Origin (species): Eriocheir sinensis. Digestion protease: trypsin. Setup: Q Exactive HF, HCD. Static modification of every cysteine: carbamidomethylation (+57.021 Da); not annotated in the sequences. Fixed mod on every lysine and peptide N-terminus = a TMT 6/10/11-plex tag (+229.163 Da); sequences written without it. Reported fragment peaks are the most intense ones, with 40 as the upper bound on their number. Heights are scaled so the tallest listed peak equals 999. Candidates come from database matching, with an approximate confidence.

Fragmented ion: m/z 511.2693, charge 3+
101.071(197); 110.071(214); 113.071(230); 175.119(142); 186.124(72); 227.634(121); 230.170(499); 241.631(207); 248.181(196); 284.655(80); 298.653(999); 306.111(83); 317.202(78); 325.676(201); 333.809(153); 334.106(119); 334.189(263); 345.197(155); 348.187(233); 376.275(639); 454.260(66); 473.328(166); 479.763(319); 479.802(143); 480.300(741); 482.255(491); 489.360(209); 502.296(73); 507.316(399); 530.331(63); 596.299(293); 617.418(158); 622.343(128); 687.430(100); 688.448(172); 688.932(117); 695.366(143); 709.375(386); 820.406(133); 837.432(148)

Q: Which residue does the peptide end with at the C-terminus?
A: Lysine, written K.

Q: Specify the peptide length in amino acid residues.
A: 9 amino acid residues.

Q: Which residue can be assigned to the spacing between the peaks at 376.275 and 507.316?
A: Taking the difference yields 131.041, in agreement with methionine (M), residue mass 131.040.

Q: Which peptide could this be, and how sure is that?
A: {"DHNVQSDMK": "99%"}

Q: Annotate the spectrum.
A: immonium Q at 101.071 | immonium H at 110.071 | tag ion at 230.170 | b2^2 at 241.631 | b3^2 at 298.653 | a1 at 317.202 | internal SDM at 334.106 | b1 at 345.197 | b4^2 at 348.187 | y1 at 376.275 | a2 at 454.260 | b2 at 482.255 | y2 at 507.316 | b3 at 596.299 | y3 at 622.343 | b4 at 695.366 | y4 at 709.375 | y5-NH3 at 820.406 | y5 at 837.432

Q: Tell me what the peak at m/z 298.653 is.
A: Identity of m/z 298.653: b3^2 - the first 3 residues (DHN), charge 2+.